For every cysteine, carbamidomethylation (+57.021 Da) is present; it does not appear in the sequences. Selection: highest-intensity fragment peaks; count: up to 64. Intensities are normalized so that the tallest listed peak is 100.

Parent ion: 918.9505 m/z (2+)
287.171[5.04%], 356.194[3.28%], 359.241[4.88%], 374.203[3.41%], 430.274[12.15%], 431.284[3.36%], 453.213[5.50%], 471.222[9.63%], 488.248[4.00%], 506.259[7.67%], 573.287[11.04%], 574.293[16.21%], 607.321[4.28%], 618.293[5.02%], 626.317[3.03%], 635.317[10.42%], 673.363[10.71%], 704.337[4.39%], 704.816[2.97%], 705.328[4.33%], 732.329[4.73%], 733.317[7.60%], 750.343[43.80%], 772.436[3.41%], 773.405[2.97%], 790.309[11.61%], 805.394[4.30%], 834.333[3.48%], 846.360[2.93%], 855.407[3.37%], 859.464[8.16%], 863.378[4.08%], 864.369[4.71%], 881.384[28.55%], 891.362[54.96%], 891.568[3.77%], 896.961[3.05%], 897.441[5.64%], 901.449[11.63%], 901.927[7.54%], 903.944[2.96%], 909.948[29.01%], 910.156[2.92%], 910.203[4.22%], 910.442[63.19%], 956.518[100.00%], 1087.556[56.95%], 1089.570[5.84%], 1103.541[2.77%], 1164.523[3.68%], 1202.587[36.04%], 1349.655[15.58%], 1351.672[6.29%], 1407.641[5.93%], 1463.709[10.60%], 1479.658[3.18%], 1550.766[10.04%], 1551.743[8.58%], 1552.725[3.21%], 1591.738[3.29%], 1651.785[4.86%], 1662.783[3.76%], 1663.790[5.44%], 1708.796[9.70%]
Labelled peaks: y3 +LAR = 359.241; y4 +A = 430.274; y6 +NE = 673.363; y7 +V = 772.436; y8 +S = 859.464; y9 +P = 956.518; y10 +M = 1087.556; y11 +D = 1202.587; y12 +F = 1349.655; y13 +N = 1463.709; y15 +TS = 1651.785; y16 +G = 1708.796; b3 +KGT = 287.171; b4 +S = 374.203; b5 +N = 488.248; b6 +F = 635.317; b7 +D = 750.343; b8 +M = 881.384; b15 = 1591.738; b16 +A = 1662.783; b4-H2O = 356.194; b5-NH3 = 471.222; b6-NH3 = 618.293; b7-H2O = 732.329; b7-NH3 = 733.317; b8-H2O = 863.378; a6 = 607.321; parent-H2O++ = 909.948; parent-NH3++ = 910.442; b16 13C = 1663.790
Candidates, best first:
  KGTSNFDMPSVNEALAR [0.99]
Theoretical neutral mass: 1835.8836 Da
Share of listed intensity explained: 68%
Backbone bonds with an ion: 15 of 16
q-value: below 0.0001
Protein match: Peptidase C39 domain-containing protein (MXAN_0115, Q1DG25)
Position in protein: 134-150

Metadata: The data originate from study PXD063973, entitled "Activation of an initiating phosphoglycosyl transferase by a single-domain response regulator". Sample species: Myxococcus xanthus DK 1622. Experimental condition: strain: DK1622 background; material: cells. Digestion of the proteins employed trypsin. For these measurements the instrument was Orbitrap Exploris 480 and fragmentation was done by HCD.